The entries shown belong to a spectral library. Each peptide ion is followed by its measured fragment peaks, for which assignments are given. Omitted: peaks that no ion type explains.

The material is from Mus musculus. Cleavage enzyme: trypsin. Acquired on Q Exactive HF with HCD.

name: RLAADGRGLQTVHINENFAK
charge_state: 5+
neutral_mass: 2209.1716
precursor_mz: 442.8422
mz: [835.429, 688.384, 619.850, 608.310, 600.312, 561.974, 527.297, 486.750, 459.257, 455.764, 365.215, 341.229, 313.234, 270.193, 242.198, 218.151, 201.123, 147.113, 130.086, 129.103, 120.081, 110.072, 102.056, 101.072]
RelativeIntensity: [11, 11, 12, 19, 23, 12, 17, 17, 11, 14, 13, 68, 16, 38, 11, 19, 10, 85, 53, 75, 100, 62, 18, 22]
annotation: ["y7", "b13^2", "b12^2", "y5", "y16^3", "y15^3", "b5", "y8^2", "b13^3", "b9^2", "y3", "b3", "a3", "b2", "a2", "y2", "y2-NH3", "y1", "y1-NH3", "y1-H2O", "Imm-F", "Imm-H", "Imm-E", "Imm-Q"]
Confidence in the match: 99%

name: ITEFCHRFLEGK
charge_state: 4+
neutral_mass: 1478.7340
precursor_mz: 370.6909
mz: [989.500, 749.432, 633.311, 624.305, 568.787, 560.273, 559.780, 495.253, 443.749, 333.178, 315.167, 204.134, 187.144, 186.124, 147.113, 130.087, 129.102, 120.081, 110.072, 102.055]
RelativeIntensity: [9, 11, 27, 16, 100, 13, 12, 42, 37, 10, 18, 60, 9, 15, 54, 42, 76, 75, 33, 16]
annotation: ["y8", "y6", "y10^2", "y10-H2O^2", "y9^2", "y9-NH3^2", "y9-H2O^2", "y8^2", "y7^2", "y3", "y3-H2O", "y2", "a2", "y2-H2O", "y1", "y1-NH3", "y1-H2O", "Imm-F", "Imm-H", "Imm-E"]
Confidence in the match: 99%